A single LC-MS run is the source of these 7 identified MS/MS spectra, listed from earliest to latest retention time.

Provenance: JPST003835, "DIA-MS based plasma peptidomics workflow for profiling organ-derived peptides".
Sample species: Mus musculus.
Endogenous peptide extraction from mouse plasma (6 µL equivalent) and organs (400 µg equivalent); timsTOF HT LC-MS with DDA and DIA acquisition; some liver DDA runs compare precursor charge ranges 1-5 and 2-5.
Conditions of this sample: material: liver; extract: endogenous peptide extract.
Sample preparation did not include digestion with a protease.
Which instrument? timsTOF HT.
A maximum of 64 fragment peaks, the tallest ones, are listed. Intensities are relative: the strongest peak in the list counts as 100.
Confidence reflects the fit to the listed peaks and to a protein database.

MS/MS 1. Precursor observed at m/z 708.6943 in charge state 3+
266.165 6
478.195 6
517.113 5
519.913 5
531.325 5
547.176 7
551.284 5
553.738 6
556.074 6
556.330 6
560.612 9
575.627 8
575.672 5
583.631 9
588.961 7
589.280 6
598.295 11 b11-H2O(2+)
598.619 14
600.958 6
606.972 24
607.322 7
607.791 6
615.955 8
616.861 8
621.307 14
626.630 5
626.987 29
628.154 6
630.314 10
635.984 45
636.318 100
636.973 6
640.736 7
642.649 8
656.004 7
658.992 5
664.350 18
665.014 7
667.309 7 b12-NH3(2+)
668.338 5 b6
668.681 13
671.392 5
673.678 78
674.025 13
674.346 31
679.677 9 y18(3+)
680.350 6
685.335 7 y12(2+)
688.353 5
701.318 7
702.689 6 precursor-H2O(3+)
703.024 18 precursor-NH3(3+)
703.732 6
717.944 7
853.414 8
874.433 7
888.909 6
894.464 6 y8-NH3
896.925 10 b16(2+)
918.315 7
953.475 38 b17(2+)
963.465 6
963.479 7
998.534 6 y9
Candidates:
* SLHSSRSAYHSHKDQALLS (90%)
Calculated monoisotopic mass: 2123.0508 Da
Mass error: +4.8 ppm
Protein match: E3 ubiquitin-protein ligase UBR4 (Ubr4, A2AN08)

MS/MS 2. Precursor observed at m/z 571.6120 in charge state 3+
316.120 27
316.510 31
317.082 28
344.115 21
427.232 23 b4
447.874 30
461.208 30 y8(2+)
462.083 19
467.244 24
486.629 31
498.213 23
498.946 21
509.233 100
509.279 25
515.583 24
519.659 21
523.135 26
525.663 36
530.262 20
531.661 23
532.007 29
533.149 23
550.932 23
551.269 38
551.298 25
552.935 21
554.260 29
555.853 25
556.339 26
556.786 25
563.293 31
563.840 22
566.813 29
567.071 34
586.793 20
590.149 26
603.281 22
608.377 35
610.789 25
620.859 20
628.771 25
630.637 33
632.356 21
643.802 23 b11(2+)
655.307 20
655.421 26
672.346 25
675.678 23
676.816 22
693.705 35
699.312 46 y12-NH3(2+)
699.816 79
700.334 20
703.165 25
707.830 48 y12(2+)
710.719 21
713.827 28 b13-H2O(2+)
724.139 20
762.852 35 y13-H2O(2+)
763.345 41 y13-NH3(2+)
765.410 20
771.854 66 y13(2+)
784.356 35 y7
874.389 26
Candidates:
* GLQQDLHHNQDASLH (90%)
Calculated monoisotopic mass: 1711.8026 Da
Mass error: +6.7 ppm
Protein match: Large ribosomal subunit protein bL17m (Mrpl17, Q9D8P4)

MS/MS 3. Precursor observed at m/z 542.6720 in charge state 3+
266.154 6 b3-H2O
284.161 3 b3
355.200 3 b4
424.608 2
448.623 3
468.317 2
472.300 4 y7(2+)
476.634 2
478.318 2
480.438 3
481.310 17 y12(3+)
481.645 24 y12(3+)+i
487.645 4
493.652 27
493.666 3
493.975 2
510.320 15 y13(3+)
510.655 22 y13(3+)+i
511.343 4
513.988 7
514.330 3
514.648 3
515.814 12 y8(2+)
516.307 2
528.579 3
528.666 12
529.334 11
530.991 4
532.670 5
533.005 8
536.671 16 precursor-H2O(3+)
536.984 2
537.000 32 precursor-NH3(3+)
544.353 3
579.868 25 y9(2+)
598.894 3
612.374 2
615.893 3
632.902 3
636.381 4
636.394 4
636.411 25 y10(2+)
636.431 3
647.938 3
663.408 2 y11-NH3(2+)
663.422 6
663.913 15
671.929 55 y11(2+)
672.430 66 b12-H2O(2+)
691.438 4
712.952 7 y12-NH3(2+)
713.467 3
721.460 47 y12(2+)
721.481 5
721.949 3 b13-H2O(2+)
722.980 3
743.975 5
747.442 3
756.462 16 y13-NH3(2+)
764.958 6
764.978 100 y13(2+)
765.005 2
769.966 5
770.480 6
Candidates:
* PSVALKSPRLRRVF (99%)
Calculated monoisotopic mass: 1624.9889 Da
Mass error: +3.2 ppm
Protein match: Sterol carrier protein 2 (Scp2, P32020)

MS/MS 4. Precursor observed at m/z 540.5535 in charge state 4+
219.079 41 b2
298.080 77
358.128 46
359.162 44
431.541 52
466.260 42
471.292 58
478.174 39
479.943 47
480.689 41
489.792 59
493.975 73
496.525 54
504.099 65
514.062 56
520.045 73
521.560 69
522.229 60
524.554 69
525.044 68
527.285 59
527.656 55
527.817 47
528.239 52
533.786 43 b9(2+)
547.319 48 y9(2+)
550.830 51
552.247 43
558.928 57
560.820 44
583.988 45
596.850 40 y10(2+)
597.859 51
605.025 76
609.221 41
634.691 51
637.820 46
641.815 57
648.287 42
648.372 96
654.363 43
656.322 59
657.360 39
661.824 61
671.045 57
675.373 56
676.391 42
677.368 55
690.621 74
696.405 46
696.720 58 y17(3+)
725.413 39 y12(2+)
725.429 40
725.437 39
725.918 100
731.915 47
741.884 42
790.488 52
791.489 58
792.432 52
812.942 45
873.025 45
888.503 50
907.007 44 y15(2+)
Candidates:
* AM[Oxidation]KTYVEKVDELKKKYGI (90%)
Calculated monoisotopic mass: 2158.1708 Da
Mass error: +6.5 ppm
Protein match: Acyl-CoA-binding protein (Dbi, P31786)

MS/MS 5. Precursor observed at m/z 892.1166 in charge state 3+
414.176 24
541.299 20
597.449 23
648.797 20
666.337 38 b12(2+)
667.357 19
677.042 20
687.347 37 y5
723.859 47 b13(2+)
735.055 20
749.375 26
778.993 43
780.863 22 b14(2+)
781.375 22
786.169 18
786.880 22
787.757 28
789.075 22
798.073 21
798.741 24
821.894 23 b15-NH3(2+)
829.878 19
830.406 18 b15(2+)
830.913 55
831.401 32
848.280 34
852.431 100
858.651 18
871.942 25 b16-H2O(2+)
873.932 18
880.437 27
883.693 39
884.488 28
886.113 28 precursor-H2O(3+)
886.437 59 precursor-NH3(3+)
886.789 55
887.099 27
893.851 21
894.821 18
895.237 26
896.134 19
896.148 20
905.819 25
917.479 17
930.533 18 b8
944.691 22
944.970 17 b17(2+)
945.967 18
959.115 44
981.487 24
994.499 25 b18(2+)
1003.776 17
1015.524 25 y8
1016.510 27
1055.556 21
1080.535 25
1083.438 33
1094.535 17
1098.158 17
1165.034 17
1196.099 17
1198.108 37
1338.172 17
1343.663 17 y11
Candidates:
* AVDVKRFNSANEDNVTQVRTFYT (90%)
Calculated monoisotopic mass: 2673.3147 Da
Mass error: +5.0 ppm
Protein match: Catalase (Cat, P24270)

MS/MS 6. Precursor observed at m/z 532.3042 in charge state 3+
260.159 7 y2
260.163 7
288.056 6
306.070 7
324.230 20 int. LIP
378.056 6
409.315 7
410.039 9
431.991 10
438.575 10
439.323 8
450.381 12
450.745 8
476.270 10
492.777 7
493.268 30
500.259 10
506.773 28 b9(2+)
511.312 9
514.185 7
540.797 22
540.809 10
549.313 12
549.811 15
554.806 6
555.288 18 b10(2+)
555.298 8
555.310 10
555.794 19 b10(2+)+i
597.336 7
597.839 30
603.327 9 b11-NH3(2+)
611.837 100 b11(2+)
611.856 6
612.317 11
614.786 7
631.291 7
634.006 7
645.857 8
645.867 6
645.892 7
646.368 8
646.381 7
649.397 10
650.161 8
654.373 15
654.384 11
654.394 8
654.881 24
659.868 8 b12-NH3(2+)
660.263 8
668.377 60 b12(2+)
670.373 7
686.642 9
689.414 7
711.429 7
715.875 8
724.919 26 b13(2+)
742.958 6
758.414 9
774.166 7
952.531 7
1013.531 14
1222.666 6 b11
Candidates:
* AGYNHDKLIPLLLQ (90%)
Calculated monoisotopic mass: 1593.8879 Da
Mass error: +1.8 ppm
Protein match: BOS complex subunit NOMO1 (Nomo1, Q6GQT9)

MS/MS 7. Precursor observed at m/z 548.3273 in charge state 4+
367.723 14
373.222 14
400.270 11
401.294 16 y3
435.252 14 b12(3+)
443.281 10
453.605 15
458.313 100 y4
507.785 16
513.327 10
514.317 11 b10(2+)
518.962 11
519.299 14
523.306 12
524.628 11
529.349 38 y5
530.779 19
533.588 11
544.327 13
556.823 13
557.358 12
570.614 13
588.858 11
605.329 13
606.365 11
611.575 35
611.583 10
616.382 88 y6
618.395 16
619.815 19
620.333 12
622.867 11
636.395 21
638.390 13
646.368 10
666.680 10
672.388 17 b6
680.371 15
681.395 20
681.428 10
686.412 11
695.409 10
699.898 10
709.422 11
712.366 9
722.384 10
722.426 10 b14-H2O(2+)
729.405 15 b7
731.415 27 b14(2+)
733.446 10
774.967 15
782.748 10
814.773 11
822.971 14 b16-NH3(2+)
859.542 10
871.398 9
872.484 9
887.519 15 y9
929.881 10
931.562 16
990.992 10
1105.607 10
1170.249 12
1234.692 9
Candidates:
* SILKTEGLKGIYTGLSAGLLR (90%)
Calculated monoisotopic mass: 2189.2784 Da
Mass error: +0.8 ppm
Protein match: Mitochondrial 2-oxoglutarate/malate carrier protein (Slc25a11, Q9CR62)